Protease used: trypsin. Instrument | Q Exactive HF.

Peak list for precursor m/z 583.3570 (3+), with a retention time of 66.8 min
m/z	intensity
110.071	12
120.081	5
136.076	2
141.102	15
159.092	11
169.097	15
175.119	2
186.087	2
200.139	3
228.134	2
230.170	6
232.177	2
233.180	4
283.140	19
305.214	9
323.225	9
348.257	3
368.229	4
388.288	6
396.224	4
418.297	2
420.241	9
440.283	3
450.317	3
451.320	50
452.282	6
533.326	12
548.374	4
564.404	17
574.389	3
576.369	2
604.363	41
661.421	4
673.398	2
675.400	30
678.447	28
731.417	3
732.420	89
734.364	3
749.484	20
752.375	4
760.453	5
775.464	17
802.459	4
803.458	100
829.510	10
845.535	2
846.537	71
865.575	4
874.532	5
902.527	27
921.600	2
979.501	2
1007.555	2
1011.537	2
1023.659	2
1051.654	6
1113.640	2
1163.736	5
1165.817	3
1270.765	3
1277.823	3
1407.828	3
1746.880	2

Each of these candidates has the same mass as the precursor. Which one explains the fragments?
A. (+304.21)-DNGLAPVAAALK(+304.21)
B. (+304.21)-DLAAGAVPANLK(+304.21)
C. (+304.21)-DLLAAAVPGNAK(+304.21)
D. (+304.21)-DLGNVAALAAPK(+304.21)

It is B, (+304.21)-DLAAGAVPANLK(+304.21). Matches (b and y ions) = 4 for A, 12 for B, 3 for C and 5 for D.

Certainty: 0.99
Annotation: 141.102 = internal PA-CO | 169.097 = internal PA | 186.087 = internal AN | 200.139 = internal NL-CO | 228.134 = internal NL | 283.140 = internal PAN | 305.214 = tag ion | 396.224 = internal PANL | 420.241 = b1 | 451.320 = y1 | 533.326 = b2 | 564.404 = y2 | 576.369 = a3 | 604.363 = b3 | 661.421 = y3-NH3 | 675.400 = b4 | 678.447 = y3 | 732.420 = b5 | 749.484 = y4 | 775.464 = a6 | 803.458 = b6 | 829.510 = y5-NH3 | 846.537 = y5 | 874.532 = parent++ | 902.527 = b7